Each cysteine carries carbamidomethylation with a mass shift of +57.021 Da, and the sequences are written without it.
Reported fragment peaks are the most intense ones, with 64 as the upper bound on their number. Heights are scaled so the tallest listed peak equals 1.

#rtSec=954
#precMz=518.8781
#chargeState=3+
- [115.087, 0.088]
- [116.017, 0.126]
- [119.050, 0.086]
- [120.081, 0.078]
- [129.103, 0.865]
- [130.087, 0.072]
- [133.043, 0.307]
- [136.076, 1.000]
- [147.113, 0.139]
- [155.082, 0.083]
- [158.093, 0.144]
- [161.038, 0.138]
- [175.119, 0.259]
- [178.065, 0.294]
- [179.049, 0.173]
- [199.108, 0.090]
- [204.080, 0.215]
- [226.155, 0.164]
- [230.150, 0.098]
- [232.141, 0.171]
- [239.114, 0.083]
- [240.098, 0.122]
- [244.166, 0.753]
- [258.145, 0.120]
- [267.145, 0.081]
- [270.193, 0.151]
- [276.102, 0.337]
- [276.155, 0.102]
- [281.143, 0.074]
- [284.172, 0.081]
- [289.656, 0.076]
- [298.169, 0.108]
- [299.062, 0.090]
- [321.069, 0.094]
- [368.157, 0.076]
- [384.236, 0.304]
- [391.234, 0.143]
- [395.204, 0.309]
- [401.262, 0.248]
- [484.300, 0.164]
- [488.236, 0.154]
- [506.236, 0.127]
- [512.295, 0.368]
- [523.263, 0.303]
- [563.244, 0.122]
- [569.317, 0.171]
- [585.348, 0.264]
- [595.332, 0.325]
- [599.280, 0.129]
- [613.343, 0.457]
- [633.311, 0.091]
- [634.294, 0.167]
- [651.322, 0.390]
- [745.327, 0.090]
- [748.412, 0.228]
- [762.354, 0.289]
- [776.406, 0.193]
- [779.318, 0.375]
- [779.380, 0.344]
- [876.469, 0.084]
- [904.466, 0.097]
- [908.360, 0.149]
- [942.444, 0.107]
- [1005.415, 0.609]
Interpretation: CCTKPESERMPC
Assignment confidence: 99%
Mods: only the fixed ones
Chemical formula: C59H99N19O22S4
Calculated monoisotopic mass: 1553.6095 Da
Error: +1.9 ppm
Source protein: Albumin (ALB, P02769)
Position in protein: 460-471
Species: Bos taurus
Order taken from the database: T3-K4, S7-E8, R9-M10
Explained peaks:
ion	m/z
a1+	133.043
y1-H2O+	161.038
y1+	179.049
y2+	276.102
b2+	321.069
y4+	563.244
y6+	779.318
y7+	908.360
y8+	1005.415

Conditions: Derived from Mus musculus. The sample: strain: C57BL/6J; material: isolated lung alveolar type 2 cells; genotype: Sftpc I73T knock-in with Emc3 deletion in AT2 cells (I73T/CreERT;Emc3 flox/flox). The digest was prepared with trypsin. For these measurements the instrument was Q Exactive HF and fragmentation was done by HCD.